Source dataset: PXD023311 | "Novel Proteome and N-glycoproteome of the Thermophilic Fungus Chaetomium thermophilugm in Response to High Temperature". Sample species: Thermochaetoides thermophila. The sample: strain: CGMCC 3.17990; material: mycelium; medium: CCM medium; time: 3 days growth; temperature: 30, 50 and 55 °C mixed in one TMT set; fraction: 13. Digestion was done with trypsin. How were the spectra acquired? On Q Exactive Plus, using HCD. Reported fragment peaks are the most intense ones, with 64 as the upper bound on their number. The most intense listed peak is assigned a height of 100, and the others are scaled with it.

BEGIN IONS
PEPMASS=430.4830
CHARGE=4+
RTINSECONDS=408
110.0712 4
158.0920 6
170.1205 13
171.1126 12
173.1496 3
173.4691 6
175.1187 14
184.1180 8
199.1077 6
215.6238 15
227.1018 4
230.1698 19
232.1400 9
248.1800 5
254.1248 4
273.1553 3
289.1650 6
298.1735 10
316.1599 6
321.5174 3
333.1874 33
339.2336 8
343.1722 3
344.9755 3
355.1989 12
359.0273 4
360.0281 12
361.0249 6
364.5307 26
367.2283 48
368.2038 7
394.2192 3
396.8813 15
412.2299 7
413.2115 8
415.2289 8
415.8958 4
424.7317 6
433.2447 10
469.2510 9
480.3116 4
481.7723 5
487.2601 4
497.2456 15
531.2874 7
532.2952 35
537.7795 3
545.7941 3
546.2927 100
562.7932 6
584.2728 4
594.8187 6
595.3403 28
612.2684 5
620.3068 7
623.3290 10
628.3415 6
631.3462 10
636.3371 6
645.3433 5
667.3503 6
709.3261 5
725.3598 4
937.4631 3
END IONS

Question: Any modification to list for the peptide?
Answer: Yes. Present: a TMT 6/10/11-plex tag on the N-terminus.

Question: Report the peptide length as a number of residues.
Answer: Residue count: 13.

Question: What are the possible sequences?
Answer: [+229.1629]-HIDNRPEPTPTGR (prob. 0.99)

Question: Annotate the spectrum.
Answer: 175.1187 = y(1) +R | 232.1400 = y(2) +G | 333.1874 = y(3) +T | 215.6238 = y(4)(2+) +P | 531.2874 = y(5) +T | 628.3415 = y(6) +P | 562.7932 = y(10)(2+) | 620.3068 = y(11)(2+) +D | 367.2283 = b(1) +[+229.1629]-H | 184.1180 = b(1)(2+) | 480.3116 = b(2) +I | 595.3403 = b(3) +D | 298.1735 = b(3)(2+) | 355.1989 = b(4)(2+) +N | 433.2447 = b(5)(2+) +R | 289.1650 = b(5)(3+) | 481.7723 = b(6)(2+) +P | 321.5174 = b(6)(3+) | 546.2927 = b(7)(2+) +E | 364.5307 = b(7)(3+) | 594.8187 = b(8)(2+) +P | 396.8813 = b(8)(3+) | 645.3433 = b(9)(2+) +T | 158.0920 = y(1)-17 | 316.1599 = y(3)-17 | 412.2299 = y(4)-18 | 413.2115 = y(4)-17 | 424.7317 = b(5)-17(2+) | 537.7795 = b(7)-17(2+) | 636.3371 = b(9)-18(2+) | 339.2336 = a(1) | 171.1126 = internal PT-28 | 199.1077 = internal PT | 227.1018 = internal PE | 368.2038 = internal NRP | 497.2456 = internal NRPE | 110.0712 = imm. H | 230.1698 = cleaved tag

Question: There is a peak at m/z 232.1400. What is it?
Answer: It is y(2) at m/z 232.1400: the last 2 residues (GR), charge 1+.

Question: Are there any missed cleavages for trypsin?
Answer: No.

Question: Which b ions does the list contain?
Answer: b1, b2, b3, b4, b5, b6, b7, b8 and b9.